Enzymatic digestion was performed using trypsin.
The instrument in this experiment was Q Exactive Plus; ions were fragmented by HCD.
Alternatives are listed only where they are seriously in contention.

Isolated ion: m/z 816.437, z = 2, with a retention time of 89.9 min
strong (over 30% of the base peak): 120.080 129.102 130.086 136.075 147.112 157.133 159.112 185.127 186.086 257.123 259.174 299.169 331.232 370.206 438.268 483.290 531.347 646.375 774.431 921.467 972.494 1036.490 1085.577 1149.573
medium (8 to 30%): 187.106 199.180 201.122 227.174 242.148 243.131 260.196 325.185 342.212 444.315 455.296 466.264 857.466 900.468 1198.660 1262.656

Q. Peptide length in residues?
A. A total of 16 residues.

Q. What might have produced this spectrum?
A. LAGQLLDM[Oxidation]GADSIALK [near certain]

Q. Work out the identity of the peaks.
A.
147.112 y1
260.196 y2
331.232 y3
444.315 y4
531.347 y5
646.375 y6
774.431 y8
921.467 y9
1036.490 y10
1149.573 y11
1262.656 y12
185.127 b2
242.148 b3
370.206 b4
483.290 b5
129.102 y1-H2O
130.086 y1-NH3
857.466 y9-CH4SO
972.494 y10-CH4SO
1085.577 y11-CH4SO
1198.660 y12-CH4SO
466.264 b5-NH3
157.133 a2
342.212 a4
455.296 a5
186.086 int. GQ
199.180 int. LL-CO
201.122 int. SI
227.174 int. LL
257.123 int. AGQ
299.169 int. GQL

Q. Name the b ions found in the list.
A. b2, b3, b4 and b5.

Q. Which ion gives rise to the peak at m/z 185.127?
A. m/z 185.127 corresponds to b2, i.e. the first 2 residues (LA), charge 1+.

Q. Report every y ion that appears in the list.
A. y1, y2, y3, y4, y5, y6, y8, y9, y10, y11 and y12.

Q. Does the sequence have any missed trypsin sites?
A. No, none.